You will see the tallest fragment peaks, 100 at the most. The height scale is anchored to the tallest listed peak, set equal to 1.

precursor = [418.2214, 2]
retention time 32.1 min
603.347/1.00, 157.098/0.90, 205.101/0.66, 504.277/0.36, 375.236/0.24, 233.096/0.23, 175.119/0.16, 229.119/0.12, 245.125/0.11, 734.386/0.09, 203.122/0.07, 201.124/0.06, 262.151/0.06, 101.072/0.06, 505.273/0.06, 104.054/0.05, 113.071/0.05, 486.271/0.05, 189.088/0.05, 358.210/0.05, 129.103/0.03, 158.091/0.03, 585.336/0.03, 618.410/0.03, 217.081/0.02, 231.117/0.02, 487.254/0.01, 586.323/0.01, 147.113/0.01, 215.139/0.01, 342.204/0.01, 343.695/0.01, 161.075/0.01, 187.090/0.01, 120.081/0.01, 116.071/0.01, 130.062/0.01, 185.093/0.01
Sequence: TMVEISR (secure, 99%)
Molecular formula: C34H62N10O12S
Calculated mass: 834.4269 Da
Error: +1.6 ppm
Share of listed intensity explained: 72%
Bond coverage: 6 of 6
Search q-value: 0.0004
Source protein: Tetratricopeptide repeat protein 38 (TTC38, Q5R3I4)
Position in protein: 95-101
Organism: Homo sapiens
Precursor neutral mass: 834.428 Da
Explained peaks:
175.119: y1
262.151: y2
375.236: y3
504.277: y4
603.347: y5
734.386: y6
233.096: b2
158.091: y1-17
245.125: y2-17
358.210: y3-17
486.271: y4-18
487.254: y4-17
585.336: y5-18
586.323: y5-17
205.101: a2
201.124: internal IS
203.122: internal MV-28
229.119: internal VE
231.117: internal MV
342.204: internal VEI
104.054: immonium M

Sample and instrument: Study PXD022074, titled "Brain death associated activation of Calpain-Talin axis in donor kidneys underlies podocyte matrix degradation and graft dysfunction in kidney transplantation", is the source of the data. Species sampled: Homo sapiens. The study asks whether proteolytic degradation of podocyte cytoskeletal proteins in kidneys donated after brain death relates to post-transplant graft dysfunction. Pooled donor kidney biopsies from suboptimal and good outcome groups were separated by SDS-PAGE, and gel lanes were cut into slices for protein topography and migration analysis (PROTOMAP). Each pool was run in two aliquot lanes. Sample conditions: run type: fraction series; material: kidney cortex biopsy, pooled; fraction: gel slice 14. The protein sample was treated with trypsin for digestion. Analysis was carried out on Q Exactive HF.